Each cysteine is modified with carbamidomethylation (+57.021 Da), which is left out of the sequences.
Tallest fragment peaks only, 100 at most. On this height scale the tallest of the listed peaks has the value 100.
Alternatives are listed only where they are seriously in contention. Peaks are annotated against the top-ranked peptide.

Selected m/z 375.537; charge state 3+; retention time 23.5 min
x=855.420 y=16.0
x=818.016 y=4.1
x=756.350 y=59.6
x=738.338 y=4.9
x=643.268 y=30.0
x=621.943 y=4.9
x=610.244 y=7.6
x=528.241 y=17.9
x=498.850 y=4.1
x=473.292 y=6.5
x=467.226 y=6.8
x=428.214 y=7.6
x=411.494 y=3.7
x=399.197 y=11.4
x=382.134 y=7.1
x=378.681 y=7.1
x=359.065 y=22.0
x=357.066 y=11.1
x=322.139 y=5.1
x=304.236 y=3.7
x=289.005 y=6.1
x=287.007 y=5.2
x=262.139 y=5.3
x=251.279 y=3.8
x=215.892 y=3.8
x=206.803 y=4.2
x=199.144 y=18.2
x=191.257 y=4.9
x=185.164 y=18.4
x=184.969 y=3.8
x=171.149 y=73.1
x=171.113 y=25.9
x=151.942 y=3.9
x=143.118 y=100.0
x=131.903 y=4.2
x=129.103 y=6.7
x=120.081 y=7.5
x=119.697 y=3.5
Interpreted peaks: 643.268: y6, 738.338: y7-H2O, 756.350: y7, 855.420: y8
ID: RIVLPEGDEP
Est. probability: 40%

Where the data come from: The sample: organism: Escherichia phage; strain: phi345; material: CsCl-purified phage particles; shiga toxin gene: stx2a present. Digested with trypsin. The spectra come from Orbitrap Fusion Lumos, and fragmentation was by HCD.